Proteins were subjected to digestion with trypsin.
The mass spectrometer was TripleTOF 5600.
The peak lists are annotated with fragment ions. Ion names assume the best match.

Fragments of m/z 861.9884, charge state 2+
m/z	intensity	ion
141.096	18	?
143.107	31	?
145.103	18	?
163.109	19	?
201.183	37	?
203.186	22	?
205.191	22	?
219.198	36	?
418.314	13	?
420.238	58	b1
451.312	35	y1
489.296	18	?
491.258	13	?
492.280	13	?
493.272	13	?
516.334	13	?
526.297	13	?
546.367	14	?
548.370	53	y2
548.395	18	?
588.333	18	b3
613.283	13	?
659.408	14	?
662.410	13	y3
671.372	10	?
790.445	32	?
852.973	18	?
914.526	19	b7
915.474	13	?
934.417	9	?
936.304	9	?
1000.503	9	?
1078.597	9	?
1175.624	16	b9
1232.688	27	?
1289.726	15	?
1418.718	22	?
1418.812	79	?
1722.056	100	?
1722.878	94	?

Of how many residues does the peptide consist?
11 amino acid residues.

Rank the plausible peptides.
(itraq8)-DAPVVGAFNPK(itraq8)
ID confidence: 99%
Could also be: nothing close